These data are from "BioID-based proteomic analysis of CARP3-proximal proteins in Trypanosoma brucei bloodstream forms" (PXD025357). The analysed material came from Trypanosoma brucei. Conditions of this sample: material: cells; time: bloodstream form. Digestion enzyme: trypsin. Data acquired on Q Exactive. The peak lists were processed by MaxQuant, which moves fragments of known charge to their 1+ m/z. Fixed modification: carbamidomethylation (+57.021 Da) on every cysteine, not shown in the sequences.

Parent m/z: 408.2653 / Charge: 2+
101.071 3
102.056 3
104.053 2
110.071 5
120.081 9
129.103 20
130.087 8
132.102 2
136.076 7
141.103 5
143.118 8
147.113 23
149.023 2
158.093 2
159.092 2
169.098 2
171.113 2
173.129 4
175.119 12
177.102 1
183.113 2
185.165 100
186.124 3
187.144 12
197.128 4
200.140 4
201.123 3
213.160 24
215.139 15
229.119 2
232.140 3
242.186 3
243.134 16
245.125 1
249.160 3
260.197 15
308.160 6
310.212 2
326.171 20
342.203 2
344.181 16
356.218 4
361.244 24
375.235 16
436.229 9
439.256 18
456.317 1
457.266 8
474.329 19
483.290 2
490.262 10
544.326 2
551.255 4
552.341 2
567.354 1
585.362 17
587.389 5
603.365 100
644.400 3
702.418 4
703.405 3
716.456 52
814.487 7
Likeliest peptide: VLEITIK
Assignment confidence: 0.99
Modifications: none
Chemical formula: C38H70N8O11
Monoisotopic mass: 814.5164 Da
Cleavages seen: 6 of 6
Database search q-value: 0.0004
Species: Trypanosoma brucei
Order not shown by the fragments: none
Peak labels:
immonium E: 102.056
y1-H2O: 129.103
y1-NH3: 130.087
y1: 147.113
a2: 185.165
internal IT-CO: 187.144
internal IT-H2O: 197.128
b2: 213.160
internal IT: 215.139
y2-H2O: 242.186
internal LE: 243.134
y2: 260.197
internal EIT-H2O: 326.171
b3: 342.203
internal EIT: 344.181
internal LEI: 356.218
y3: 361.244
y4-H2O: 456.317
internal LEIT: 457.266
y4: 474.329
y5-H2O: 585.362
y6: 716.456